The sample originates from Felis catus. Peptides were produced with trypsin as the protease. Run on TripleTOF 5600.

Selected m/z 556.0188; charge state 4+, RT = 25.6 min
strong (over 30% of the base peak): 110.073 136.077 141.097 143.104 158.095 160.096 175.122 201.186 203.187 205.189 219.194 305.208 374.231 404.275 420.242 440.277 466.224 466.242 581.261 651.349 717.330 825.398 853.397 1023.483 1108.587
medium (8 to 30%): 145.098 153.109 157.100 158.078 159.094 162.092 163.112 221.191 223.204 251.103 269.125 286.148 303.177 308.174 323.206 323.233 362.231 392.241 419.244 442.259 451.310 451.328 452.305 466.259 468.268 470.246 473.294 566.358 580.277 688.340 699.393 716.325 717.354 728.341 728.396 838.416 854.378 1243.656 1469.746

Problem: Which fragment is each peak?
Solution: [(175.122, "y1+ +R"), (303.177, "y2+ +Q"), (466.242, "y3+ +Y"), (581.261, "y4+ +D"), (728.341, "y5+ +F"), (420.242, "b1+ +[+304.2054]-D"), (580.277, "b2+ +C[+57.0215]"), (717.330, "b3+ +H"), (854.378, "b4+ +H"), (158.095, "y1-NH3+"), (286.148, "y2-NH3+"), (392.241, "a1+"), (308.174, "int. HLG"), (110.073, "immonium H"), (136.077, "immonium Y")]

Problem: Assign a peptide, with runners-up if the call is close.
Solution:
  [+304.2054]-DC[+57.0215]HHLGIQNNFDYQR (confident)

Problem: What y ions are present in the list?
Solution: y1, y2, y3, y4 and y5.